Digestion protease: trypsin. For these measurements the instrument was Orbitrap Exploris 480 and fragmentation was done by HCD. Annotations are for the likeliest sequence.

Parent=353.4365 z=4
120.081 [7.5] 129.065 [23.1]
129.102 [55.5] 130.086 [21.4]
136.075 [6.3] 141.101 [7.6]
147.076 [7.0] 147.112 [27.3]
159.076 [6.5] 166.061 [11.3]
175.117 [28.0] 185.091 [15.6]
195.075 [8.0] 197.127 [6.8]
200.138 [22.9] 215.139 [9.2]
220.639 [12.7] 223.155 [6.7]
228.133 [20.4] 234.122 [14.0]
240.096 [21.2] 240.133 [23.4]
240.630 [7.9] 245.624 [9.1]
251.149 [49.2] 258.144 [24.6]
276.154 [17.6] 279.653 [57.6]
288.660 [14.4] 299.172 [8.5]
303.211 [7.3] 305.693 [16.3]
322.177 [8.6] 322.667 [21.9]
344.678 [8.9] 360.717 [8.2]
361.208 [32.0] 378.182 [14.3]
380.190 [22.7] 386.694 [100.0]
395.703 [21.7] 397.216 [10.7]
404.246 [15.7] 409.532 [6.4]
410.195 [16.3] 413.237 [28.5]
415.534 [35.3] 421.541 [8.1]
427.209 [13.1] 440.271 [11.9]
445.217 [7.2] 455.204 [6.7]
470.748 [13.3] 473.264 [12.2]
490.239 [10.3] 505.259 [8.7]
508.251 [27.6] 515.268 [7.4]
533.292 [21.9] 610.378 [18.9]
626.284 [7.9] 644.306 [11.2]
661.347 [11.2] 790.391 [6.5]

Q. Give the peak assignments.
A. 386.694 (y6-H2O++); 129.102 (y1-H2O); 251.149 (b2); 508.251 (b4); 147.112 (y1); 258.144 (y2-H2O); 380.190 (b3); 322.667 (y5-NH3++); 533.292 (y4); 395.703 (y6++); 130.086 (y1-NH3); 276.154 (y2); 404.246 (y3); 661.347 (y5); 490.239 (b4-H2O); 245.624 (b4-H2O++); 322.177 (y5-H2O++); 223.155 (a2); 790.391 (y6)

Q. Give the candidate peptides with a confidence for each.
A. LHEQLEQEKEK
Certainty: 99%

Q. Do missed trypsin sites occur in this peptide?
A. Yes: after K9 (1 in all).

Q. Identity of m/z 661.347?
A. The peak at m/z 661.347 is the ion y5, which here means the last 5 residues (QEKEK), charge 1+.

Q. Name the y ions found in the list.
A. y1, y2, y3, y4, y5 and y6.

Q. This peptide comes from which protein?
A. Ribosome-binding protein 1 (tcc-1, Q9GRZ9), residues 316 to 326.